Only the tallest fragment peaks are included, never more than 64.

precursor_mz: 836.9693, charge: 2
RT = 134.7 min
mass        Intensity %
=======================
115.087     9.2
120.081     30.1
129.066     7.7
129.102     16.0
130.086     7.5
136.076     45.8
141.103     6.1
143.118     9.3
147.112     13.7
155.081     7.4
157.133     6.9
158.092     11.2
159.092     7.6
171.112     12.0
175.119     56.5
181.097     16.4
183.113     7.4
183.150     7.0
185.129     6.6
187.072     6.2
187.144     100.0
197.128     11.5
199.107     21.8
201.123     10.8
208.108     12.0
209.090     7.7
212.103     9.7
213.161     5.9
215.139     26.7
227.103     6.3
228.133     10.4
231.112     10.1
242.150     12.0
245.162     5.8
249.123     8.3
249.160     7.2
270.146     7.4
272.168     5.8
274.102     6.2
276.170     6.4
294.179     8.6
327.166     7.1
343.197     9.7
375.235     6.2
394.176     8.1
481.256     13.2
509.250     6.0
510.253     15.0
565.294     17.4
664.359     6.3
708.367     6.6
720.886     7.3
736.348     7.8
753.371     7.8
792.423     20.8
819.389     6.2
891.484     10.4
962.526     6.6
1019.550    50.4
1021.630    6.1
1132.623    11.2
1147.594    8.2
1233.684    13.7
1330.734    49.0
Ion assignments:
y1 +R: 175.119
y2 +T: 276.170
y5 +TTS: 565.294
y6 +V: 664.359
y7 +Q: 792.423
y8 +V: 891.484
y9 +A: 962.526
y10 +G: 1019.550
y11 +I: 1132.623
y12 +T: 1233.684
y13 +P: 1330.734
b2 +TI: 215.139
b3 +Q: 343.197
y1-NH3: 158.092
y14-H2O++: 720.886
b2-H2O: 197.128
a2: 187.144
internal-GA: 129.066
internal-IG-CO: 143.118
internal-IG: 171.112
internal-PT-H2O: 181.097
internal-VT-H2O: 183.113
internal-PT: 199.107
internal-VT: 201.123
internal-VQ: 228.133
internal-IQ: 242.150
internal-QPT: 327.166
ID: TIQPTIGAVQVTTSTR (prob. 99%)
Calculated mass: 1671.9155 Da; Precursor mass error: +5.1 ppm; Explained intensity: 59%; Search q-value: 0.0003; Neutral mass: 1671.924 Da; Specificity: one end was not made by the enzyme

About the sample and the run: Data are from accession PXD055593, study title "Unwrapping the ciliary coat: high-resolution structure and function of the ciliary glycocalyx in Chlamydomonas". Source species: Chlamydomonas reinhardtii. Recorded for this sample: strain: M32; genotype: wild type; material: isolated cilia. Digestion was done with trypsin. Measured on Q Exactive HF (HCD).